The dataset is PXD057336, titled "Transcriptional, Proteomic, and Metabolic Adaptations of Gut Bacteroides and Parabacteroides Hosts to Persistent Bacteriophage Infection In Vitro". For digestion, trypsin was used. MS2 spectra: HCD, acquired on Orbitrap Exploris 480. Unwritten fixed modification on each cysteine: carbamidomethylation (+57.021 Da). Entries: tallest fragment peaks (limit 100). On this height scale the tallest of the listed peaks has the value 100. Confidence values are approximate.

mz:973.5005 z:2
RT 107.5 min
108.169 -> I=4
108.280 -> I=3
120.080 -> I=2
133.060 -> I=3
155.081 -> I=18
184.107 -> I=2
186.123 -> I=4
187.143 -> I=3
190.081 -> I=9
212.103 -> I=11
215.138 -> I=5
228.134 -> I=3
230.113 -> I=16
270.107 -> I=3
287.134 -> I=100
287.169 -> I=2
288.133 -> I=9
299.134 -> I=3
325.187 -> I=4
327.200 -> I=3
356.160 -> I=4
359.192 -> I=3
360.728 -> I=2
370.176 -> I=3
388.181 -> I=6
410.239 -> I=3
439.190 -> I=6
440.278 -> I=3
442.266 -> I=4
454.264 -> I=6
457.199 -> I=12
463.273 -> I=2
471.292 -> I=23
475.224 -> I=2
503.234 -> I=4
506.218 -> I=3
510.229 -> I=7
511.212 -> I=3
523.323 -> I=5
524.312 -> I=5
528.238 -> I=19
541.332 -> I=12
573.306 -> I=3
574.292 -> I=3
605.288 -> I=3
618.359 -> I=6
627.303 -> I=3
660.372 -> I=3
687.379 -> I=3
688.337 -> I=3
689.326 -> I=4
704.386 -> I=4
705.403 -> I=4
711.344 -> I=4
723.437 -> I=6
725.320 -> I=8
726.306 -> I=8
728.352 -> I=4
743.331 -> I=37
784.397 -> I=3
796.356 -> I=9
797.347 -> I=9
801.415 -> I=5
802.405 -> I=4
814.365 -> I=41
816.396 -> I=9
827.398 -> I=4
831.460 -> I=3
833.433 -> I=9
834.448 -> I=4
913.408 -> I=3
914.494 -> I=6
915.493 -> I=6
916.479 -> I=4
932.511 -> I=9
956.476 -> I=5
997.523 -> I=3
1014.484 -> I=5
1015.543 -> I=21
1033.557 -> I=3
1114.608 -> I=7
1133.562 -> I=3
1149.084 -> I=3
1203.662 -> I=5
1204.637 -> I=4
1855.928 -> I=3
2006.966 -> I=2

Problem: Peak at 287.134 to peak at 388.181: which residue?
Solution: A residue mass of 101.048, that of threonine (T), matches the observed gap of 101.047.

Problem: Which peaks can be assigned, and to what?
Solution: {"133.060": "y1", "190.081": "y2", "287.134": "y3", "388.181": "y4", "743.331": "y8", "814.365": "y9", "1014.484": "y11", "215.138": "b2", "442.266": "b4", "541.332": "b5", "704.386": "b6", "833.433": "b7", "932.511": "b8", "1033.557": "b9", "1203.662": "b11", "270.107": "y3-NH3", "370.176": "y4-H2O", "725.320": "y8-H2O", "726.306": "y8-NH3", "796.356": "y9-H2O", "797.347": "y9-NH3", "523.323": "b5-H2O", "524.312": "b5-NH3", "687.379": "b6-NH3", "914.494": "b8-H2O", "1015.543": "b9-H2O", "1114.608": "b10-H2O", "187.143": "a2", "155.081": "internal PG", "184.107": "internal PN-CO", "212.103": "internal PN", "228.134": "internal IN", "299.134": "internal PNS", "327.200": "internal INV", "457.199": "internal PNSGT", "915.493": "b8-H2O isotope"}

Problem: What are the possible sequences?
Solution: TLINVYEVTVAPNSGTPGN
Match probability: 0.99

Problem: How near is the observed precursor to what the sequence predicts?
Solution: From the calculated m/z, 973.4969, an error of +3.7 ppm follows.